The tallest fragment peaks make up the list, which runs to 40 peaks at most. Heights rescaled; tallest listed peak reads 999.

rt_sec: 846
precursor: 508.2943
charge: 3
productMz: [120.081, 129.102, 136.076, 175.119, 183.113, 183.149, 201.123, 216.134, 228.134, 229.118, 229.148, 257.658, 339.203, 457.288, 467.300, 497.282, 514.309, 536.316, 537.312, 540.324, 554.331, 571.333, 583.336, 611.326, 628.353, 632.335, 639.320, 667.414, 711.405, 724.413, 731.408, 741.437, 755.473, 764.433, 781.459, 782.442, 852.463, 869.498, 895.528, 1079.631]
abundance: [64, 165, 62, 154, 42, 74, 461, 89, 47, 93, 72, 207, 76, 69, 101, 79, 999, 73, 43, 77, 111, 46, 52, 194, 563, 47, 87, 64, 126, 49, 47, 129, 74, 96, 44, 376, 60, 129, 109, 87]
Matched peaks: [(175.119, "y1"), (514.309, "y3"), (257.658, "y3++"), (628.353, "y4"), (741.437, "y5"), (869.498, "y7"), (1079.631, "y9"), (540.324, "y9++"), (229.118, "b2"), (711.405, "b7"), (782.442, "b8"), (895.528, "b9"), (497.282, "y3-NH3"), (611.326, "y4-NH3"), (724.413, "y5-NH3"), (852.463, "y7-NH3"), (764.433, "b8-H2O"), (201.123, "a2"), (216.134, "internal SK"), (228.134, "internal LN"), (339.203, "internal PIGA")]
Call: DLSKPIGALNPK(gg)R (99%)
PTMs: a diglycine remnant of ubiquitin on K12
Molecular formula: C66H115N21O20
Theoretical neutral mass: 1521.8627 Da
Mass error: -1.1 ppm
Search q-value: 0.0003
Measured neutral mass: 1521.861 Da
Residues whose order the peaks leave open: D1-L2, S3-K4, P5-I6, P11-K12

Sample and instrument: The origin of the sample is Mus musculus. Recorded for this sample: material: liver tissue; health: normal tissue. Protease for the digest: trypsin. Mass spectrometer: Orbitrap Fusion. Fragmentation method: HCD.